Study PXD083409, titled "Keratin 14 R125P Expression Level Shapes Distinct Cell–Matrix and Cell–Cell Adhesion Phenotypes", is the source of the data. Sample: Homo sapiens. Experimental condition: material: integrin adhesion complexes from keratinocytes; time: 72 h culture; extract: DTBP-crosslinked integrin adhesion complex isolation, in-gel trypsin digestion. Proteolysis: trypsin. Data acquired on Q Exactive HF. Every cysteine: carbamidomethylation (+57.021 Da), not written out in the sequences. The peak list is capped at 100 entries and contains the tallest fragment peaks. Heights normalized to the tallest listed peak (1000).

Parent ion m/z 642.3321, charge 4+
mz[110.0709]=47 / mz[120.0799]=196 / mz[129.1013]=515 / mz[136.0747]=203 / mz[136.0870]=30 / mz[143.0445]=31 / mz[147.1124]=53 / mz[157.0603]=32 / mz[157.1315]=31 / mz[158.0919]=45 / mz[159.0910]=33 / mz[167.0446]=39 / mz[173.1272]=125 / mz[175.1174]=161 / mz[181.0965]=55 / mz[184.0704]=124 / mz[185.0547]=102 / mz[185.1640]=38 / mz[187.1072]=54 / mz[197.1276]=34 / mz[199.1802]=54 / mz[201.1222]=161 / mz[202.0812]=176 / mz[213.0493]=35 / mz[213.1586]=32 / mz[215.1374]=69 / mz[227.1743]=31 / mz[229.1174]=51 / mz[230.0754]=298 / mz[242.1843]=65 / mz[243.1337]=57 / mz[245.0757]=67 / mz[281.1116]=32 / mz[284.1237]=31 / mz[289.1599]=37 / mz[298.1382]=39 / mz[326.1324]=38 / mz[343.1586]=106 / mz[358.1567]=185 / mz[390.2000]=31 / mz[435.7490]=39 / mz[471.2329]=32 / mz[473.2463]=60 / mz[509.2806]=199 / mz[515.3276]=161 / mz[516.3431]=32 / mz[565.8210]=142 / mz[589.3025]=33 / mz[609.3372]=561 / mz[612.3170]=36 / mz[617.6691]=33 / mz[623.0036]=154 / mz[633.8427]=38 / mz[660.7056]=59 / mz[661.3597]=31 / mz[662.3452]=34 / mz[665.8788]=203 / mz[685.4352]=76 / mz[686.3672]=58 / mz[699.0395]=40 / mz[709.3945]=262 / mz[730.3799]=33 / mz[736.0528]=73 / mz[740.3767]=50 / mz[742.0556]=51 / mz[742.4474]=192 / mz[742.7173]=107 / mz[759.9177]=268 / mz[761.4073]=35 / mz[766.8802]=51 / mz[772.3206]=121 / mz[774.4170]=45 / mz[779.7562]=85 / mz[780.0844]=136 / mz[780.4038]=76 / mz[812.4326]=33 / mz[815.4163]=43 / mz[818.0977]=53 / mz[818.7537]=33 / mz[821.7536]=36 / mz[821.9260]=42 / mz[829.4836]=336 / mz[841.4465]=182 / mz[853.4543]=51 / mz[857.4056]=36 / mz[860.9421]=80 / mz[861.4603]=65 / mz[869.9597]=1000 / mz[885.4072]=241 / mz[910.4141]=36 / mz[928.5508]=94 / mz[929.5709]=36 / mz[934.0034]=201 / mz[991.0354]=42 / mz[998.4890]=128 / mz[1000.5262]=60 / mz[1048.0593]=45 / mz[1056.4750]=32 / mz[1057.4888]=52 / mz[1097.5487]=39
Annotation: Imm-F at 120.08, Imm-Y at 136.07, y1-NH3 at 158.09, SL-CO internal at 173.13, y1 at 175.12, SL internal at 201.12, a2 at 202.08, b2-NH3 at 213.05, LE-CO internal at 215.14, DL internal at 229.12, b2 at 230.08, LK internal at 242.18, LE internal at 243.13, ED internal at 245.08, b3-NH3 at 326.13, b3 at 343.16, DLE internal at 358.16, y7^2+ at 435.75, y4 at 473.25, y8^2+ at 509.28, y9^2+ at 565.82, y10^2+ at 609.34, y5-NH3 at 612.32, y16^3+ at 623.00, y17^3+ at 660.71, y11^2+ at 665.88, y18^3+ at 699.04, y12^2+ at 709.39, y6-NH3 at 740.38, y19^3+ at 742.06, y13^2+ at 759.92, b14-NH3^2+ at 766.88, y20^3+ at 779.76, y20^3+ M+1 at 780.08, y21^3+ at 818.10, y14^2+ at 841.45, y7-NH3 at 853.45, y15^2+ at 869.96, y16^2+ at 934.00, y8-NH3 at 1000.53, y18^2+ at 1048.06
Interpretation: NDLEDLKGYTSLSLFLQRPNSR
Probability: 0.90
Other candidates: none
Modifications: none
Chemical formula: C112H180N32O37
Monoisotopic mass: 2565.3187 Da
Precursor error: -7.6 ppm
Bond coverage: 17 of 21
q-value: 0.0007
Observed mass: 2565.299 Da
Specificity: one end was not made by the enzyme
Order not shown by the fragments: L16-R18, P19-S21